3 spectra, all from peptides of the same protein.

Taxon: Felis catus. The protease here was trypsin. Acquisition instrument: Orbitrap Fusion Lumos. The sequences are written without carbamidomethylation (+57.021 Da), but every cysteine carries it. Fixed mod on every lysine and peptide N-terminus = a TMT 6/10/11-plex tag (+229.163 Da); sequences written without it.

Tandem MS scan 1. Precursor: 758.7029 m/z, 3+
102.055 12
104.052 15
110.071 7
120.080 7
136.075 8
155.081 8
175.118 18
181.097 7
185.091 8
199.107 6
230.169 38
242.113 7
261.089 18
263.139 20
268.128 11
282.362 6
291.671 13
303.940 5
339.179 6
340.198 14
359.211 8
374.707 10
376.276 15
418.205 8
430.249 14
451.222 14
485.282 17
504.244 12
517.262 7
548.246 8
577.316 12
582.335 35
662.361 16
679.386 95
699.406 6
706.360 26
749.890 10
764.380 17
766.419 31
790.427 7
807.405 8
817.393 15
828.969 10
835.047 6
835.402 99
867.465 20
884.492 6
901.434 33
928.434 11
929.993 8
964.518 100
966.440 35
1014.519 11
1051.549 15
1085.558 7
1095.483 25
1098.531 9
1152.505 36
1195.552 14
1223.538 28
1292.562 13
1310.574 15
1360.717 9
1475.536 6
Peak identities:
102.055 immonium E
104.052 immonium M
120.080 immonium F
155.081 internal-PG
175.118 y1
181.097 internal-PT-H2O
185.091 internal-SP
199.107 internal-PT
230.169 intact tag
261.089 internal-EM
291.671 y6++
340.198 y7++
359.211 b1
374.707 y8-H2O++
430.249 b2
485.282 y5
577.316 b3
582.335 y6
662.361 y7-NH3
679.386 y7
706.360 b4
766.419 y8
807.405 a5
817.393 b5-H2O
835.402 b5
867.465 y9
964.518 y10
966.440 b6
1051.549 y11
1095.483 b7
1152.505 b8
1195.552 a9
1223.538 b9
1292.562 b10-H2O
1310.574 b10
Assignment: EAFEEMEGASPTSPPPGGVR, probability 0.99

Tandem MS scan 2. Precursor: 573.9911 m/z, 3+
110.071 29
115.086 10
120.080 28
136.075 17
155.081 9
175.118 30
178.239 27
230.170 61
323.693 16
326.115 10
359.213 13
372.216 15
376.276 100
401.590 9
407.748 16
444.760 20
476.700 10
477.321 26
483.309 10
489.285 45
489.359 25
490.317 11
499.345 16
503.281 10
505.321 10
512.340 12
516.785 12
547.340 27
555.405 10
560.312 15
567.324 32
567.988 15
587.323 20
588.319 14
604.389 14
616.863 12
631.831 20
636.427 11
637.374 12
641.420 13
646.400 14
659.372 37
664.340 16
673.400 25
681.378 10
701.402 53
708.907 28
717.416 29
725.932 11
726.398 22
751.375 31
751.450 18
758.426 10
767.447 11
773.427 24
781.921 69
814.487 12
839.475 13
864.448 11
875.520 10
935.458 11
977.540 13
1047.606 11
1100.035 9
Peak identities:
120.080 immonium F
175.118 y1
230.170 intact tag
359.213 b1
372.216 b4++
567.324 y10++
567.988 precursor-H2O+++
587.323 b3
659.372 b10++
664.340 y6
681.378 y12++
708.907 b11++
726.398 b4-NH3
751.375 y7
773.427 b12++
839.475 b5-NH3
977.540 y9
Assignment: ELDRLLSGFGVER, probability 0.99

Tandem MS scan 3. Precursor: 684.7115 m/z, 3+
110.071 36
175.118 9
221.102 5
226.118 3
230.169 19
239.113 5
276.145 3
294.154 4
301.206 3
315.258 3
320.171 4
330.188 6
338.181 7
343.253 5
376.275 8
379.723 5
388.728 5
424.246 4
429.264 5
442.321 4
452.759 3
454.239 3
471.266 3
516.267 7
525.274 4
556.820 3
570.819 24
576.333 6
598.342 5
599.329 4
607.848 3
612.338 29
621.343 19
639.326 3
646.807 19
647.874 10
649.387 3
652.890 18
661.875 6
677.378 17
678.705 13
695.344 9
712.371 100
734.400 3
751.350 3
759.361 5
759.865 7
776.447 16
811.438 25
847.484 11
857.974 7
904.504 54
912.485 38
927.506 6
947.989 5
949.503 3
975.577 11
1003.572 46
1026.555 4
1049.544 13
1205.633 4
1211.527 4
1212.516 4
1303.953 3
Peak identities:
110.071 immonium H
175.118 y1
221.102 internal-HT-H2O
226.118 internal-PQ
230.169 intact tag
239.113 internal-HT
294.154 internal-GVH
301.206 b1
320.171 internal-VHT-H2O
338.181 internal-VHT
429.264 b2
454.239 y4-NH3
471.266 y4
516.267 y10-H2O++
525.274 y10++
570.819 b9++
576.333 b3
612.338 b10-H2O++
621.343 b10++
649.387 a4
661.875 b11-H2O++
677.378 b4
678.705 precursor-H2O+++
695.344 y7-NH3
712.371 y7
776.447 b5
811.438 y8
847.484 b6
904.504 b7
912.485 y9
975.577 a8
1003.572 b8
1026.555 precursor++
1049.544 y10
1205.633 y12
Assignment: AQFTVAGVHTVPGSPQAR, probability 0.99

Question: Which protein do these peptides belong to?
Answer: Tensin 1 (TNS1, A0ABI7Y9K7).